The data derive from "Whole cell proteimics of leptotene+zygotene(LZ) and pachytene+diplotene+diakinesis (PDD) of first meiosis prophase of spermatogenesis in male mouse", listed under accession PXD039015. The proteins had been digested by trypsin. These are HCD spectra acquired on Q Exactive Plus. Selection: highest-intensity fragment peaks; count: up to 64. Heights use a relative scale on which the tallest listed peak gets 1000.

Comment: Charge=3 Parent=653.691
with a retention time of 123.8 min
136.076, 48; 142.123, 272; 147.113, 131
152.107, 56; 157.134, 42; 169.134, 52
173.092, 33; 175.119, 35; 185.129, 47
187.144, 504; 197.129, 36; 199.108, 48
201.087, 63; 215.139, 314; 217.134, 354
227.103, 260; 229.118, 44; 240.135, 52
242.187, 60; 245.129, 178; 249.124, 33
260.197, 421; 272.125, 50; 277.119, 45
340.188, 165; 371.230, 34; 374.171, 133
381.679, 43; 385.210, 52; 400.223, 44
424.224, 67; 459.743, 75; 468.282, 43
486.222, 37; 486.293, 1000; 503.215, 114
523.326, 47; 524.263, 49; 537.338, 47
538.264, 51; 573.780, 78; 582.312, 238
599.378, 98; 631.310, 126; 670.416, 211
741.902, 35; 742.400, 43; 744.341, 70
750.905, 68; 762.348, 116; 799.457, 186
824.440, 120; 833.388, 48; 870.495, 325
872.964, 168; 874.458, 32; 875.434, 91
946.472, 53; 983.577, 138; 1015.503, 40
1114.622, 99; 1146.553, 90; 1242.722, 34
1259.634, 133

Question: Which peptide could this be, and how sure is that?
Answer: ITPFEEKMIAEAIPELK
Confidence: high, 99%

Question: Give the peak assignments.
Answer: y1 at 147.113; internal IA-CO at 157.134; internal AE-CO at 173.092; internal IA at 185.129; a2 at 187.144; b2-H2O at 197.129; internal TP at 199.108; internal AE at 201.087; b2 at 215.139; internal PF-CO at 217.134; internal PE at 227.103; y2-H2O at 242.187; internal PF at 245.129; internal FE-CO at 249.124; y2 at 260.197; internal AEA at 272.125; internal FE at 277.119; internal IPE at 340.188; y3-H2O at 371.230; internal PFE at 374.171; internal IAEA at 385.210; y4-H2O at 468.282; y4 at 486.293; internal PFEE at 503.215; y15(3+) at 582.312; y5 at 599.378; internal PFEEK at 631.310; y6 at 670.416; y13-H2O(2+) at 741.902; y13-H2O(2+) M+1 at 742.400; y13(2+) at 750.905; internal PFEEKM at 762.348; y7 at 799.457; y14(2+) at 824.440; y8 at 870.495; y15(2+) at 872.964; y9 at 983.577; y10 at 1114.622; y11 at 1242.722